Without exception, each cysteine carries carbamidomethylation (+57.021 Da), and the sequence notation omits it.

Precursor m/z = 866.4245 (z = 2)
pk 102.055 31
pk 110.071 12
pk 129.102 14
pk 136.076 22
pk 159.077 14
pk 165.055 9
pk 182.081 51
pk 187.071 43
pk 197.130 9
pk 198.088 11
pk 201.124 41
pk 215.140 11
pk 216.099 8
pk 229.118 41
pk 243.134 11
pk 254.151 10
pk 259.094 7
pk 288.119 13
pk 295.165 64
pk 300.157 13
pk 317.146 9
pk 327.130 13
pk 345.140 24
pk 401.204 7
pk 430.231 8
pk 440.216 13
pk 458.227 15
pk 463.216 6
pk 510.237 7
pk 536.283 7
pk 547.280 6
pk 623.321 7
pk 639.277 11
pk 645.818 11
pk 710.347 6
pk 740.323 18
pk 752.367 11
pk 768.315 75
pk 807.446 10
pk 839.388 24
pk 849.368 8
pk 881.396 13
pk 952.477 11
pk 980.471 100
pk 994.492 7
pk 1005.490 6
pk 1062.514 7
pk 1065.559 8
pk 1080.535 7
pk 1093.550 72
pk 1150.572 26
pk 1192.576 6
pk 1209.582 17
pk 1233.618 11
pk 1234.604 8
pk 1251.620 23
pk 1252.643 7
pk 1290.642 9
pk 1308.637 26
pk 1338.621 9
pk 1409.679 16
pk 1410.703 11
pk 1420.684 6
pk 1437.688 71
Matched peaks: y1 at 182.081, y2 at 295.165, y14^2 at 752.367, b2 at 229.118, b7 at 768.315, b9 at 980.471, b10 at 1093.550, b10^2 at 547.280, b11 at 1150.572, b12 at 1251.620, b13 at 1308.637, b14 at 1437.688, y4-H2O at 463.216, b8-H2O at 849.368, b12-H2O at 1233.618, b13-H2O at 1290.642, b13-H2O^2 at 645.818, b14-H2O^2 at 710.347, a2 at 201.124, a7 at 740.323, a9 at 952.477, a10 at 1065.559, int. GT at 159.077, int. GE at 187.071, int. GTG-H2O at 198.088, int. EL-CO at 215.140, int. GTG at 216.099, int. EL at 243.134, int. EE at 259.094, int. TGE at 288.119, int. GEL at 300.157, int. GTGE at 345.140, int. TGEL at 401.204, imm. E at 102.055, imm. H at 110.071, imm. Y at 136.076
Peptide call: VEESGEHVILGTGELY
Posterior probability: 0.98
Alternative assignments: none close
Mods: none
Molecular formula: C76H118N18O28
Calculated mass: 1730.8363 Da
Cleavages seen: 9 of 15
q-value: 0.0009
Source protein: 116 kDa U5 small nuclear ribonucleoprotein component (EFTUD2, Q15029)
Location: 621-636
Cleavage: one end was not made by the enzyme
Residues whose order the peaks leave open: V1-E2, E3-H7, V8-I9

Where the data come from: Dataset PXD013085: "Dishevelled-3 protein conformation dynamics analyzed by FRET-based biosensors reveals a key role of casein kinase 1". Taxon: Homo sapiens. The sample: strain: HEK293; material: immunoprecipitated FLAG-DVL3 gel band from cells; genotype: FLAG-DVL3 overexpression; extract: in-gel trypsin/chymotrypsin digest, unenriched; method: nanoLC-MS/MS DDA HCD, 65 min gradient. The protease here was trypsin. Fragmentation was done with HCD.